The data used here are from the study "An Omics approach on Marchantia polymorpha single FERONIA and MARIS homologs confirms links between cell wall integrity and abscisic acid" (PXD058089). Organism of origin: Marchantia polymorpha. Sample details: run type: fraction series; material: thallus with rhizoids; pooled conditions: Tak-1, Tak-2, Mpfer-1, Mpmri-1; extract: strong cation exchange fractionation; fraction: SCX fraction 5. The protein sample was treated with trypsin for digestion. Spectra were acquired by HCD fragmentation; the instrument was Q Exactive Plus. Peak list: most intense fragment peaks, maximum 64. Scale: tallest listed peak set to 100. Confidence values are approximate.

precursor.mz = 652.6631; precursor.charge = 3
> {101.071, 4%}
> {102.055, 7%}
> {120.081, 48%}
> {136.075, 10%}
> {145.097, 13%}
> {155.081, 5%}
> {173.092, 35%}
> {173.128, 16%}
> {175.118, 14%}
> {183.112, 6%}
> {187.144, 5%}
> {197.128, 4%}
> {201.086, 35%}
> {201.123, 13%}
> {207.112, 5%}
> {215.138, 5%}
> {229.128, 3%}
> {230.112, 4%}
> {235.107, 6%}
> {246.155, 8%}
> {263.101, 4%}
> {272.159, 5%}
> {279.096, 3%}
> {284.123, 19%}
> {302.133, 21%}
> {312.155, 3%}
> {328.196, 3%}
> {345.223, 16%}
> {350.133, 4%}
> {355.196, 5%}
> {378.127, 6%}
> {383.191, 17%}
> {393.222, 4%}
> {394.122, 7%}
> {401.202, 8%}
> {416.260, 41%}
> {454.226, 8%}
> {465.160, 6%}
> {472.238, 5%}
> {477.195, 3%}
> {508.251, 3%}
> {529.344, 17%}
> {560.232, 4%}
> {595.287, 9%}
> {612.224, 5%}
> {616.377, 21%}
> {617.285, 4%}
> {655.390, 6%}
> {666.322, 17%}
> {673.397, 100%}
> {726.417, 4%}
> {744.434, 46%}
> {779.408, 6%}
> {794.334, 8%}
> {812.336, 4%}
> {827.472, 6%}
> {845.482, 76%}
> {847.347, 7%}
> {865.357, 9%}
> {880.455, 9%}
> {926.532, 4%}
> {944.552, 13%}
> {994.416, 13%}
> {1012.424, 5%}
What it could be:
1) AETVAYDDFVTAGSLAVAR: 0.99
Mods: none | Formula: C86H134N22O30 | Calculated mass: 1954.9636 Da | Mass error: +2.0 ppm | Backbone bonds with an ion: 15 of 18 | Precursor neutral mass: 1954.967 Da
Annotation: y1 +R 175.118 | y2 +A 246.155 | y3 +V 345.223 | y4 +A 416.260 | y5 +L 529.344 | y6 +S 616.377 | y7 +G 673.397 | y8 +A 744.434 | y9 +T 845.482 | y10 +V 944.552 | b2 +AE 201.086 | b3 +T 302.133 | b4 +V 401.202 | b5 +A 472.238 | b8 +YDD 865.357 | b9 +F 1012.424 | y2-NH3 229.128 | y3-NH3 328.196 | y7-H2O 655.390 | y8-H2O 726.417 | y9-H2O 827.472 | y10-H2O 926.532 | b3-H2O 284.123 | b4-H2O 383.191 | b5-H2O 454.226 | b6-H2O 617.285 | b8-H2O 847.347 | b9-H2O 994.416 | a2 173.092 | int(TV-CO) 173.128 | int(TV-H2O) 183.112 | int(TV) 201.123 | int(AY-CO) 207.112 | int(TAG) 230.112 | int(AY) 235.107 | int(DF) 263.101 | int(TVA) 272.159 | int(YD) 279.096 | int(AYD) 350.133 | int(DDF) 378.127 | int(YDD) 394.122 | int(AYDD) 465.160 | int(DDFV) 477.195 | imm. E 102.055 | imm. F 120.081 | imm. Y 136.075